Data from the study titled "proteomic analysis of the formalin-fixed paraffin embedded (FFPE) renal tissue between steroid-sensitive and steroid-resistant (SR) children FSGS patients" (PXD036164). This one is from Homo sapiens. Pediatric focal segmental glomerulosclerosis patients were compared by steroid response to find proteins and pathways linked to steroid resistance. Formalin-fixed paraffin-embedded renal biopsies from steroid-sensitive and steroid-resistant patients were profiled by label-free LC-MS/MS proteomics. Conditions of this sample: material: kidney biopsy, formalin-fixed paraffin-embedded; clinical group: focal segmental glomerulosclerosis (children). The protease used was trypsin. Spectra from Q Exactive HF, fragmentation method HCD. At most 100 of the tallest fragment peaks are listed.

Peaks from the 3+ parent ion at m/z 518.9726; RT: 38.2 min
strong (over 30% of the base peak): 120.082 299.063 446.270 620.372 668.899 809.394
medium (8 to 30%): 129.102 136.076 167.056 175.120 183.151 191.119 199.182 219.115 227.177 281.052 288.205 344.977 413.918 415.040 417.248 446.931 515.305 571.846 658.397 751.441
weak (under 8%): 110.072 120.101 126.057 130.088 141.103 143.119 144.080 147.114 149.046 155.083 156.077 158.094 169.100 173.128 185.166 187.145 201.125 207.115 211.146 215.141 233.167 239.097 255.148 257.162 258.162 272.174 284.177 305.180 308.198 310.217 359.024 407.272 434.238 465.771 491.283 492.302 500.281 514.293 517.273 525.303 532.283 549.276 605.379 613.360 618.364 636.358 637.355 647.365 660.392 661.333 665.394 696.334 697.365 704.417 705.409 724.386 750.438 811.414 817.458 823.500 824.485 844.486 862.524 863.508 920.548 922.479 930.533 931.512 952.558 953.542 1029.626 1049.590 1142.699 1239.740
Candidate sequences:
  FAPPLVIK(+28.03)EDELR 0.85
Modified residues: dimethylation on K8 | Calculated mass: 1553.8817 Da | Matched intensity: 52% | Cleavages seen: 11 of 12 | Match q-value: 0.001 | Measured neutral mass: 1553.896 Da | Order not fixed by the main ion series: K8-E9
Assigned peaks: 120.082 F immonium; 141.103 int(AP-28); 158.094 y1-17; 169.100 int(AP); 175.120 y1; 183.151 int(PL-28); 191.119 a2; 211.146 int(PL); 219.115 b2; 288.205 y2; 308.198 int(PPL); 310.217 int(PLV); 413.918 y10^3+; 417.248 y3; 446.270 y11^3+; 465.771 y7^2+; 514.293 int(IK(+28.03)ED); 515.305 y8^2+; 532.283 y4; 571.846 y9^2+; 620.372 y10^2+; 660.392 y11-17^2+; 668.899 y11^2+; 704.417 y12^2+; 817.458 y6; 930.533 y7; 1142.699 y9; 1239.740 y10